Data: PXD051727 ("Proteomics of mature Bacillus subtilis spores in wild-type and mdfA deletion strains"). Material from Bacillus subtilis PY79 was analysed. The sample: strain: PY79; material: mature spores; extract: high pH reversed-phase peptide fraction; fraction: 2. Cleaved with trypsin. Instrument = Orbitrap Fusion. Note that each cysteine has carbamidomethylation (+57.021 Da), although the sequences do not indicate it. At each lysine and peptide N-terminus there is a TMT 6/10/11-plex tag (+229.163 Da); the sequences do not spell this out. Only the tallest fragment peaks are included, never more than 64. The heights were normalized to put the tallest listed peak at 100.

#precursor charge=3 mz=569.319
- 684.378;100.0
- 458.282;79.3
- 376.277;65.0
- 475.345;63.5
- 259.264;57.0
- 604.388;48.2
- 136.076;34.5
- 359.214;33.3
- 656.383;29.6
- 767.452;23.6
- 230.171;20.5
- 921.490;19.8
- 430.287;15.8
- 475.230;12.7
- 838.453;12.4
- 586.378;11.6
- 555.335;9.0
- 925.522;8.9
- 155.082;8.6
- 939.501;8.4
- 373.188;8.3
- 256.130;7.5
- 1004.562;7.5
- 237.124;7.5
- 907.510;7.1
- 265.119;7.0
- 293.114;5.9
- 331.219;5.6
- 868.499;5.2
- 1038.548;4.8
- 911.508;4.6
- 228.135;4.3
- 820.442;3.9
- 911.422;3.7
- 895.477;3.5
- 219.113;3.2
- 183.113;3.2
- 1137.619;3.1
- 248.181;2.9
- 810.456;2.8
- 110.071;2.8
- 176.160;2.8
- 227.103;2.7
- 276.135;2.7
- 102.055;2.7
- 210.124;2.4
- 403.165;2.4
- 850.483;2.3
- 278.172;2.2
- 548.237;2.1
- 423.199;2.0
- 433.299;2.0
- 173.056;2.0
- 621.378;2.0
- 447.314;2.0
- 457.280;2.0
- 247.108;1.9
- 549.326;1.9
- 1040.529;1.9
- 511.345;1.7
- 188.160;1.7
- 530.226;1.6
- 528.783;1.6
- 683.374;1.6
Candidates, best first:
- EVPEPGTYEVK 99%
Explained intensity: 82%
Bond coverage: 10 of 10
From protein: Intracellular proteinase inhibitor (ipi, P39804)
Position in protein: 87-97
Observed mass: 1704.935 Da
Residues whose order the peaks leave open: none
Peak labels:
mz,ion
376.277,y1+ +K
475.345,y2+ +V
604.388,y3+ +E
767.452,y4+ +Y
868.499,y5+ +T
925.522,y6+ +G
359.214,b1+ +E
458.282,b2+ +V
555.335,b3+ +P
684.378,b4+ +E
838.453,b6+ +PG
939.501,b7+ +T
586.378,y3-H2O+
850.483,y5-H2O+
907.510,y6-H2O+
1004.562,y7-H2O+
820.442,b6-H2O+
921.490,b7-H2O+
331.219,a1+
430.287,a2+
656.383,a4+
810.456,a6+
911.508,a7+
155.082,internal PG
227.103,internal PE
237.124,internal TY-CO
247.108,internal TY-H2O
256.130,internal PGT
265.119,internal TY
293.114,internal YE
548.237,internal PGTYE
102.055,Imm-E
136.076,Imm-Y
230.171,intact tag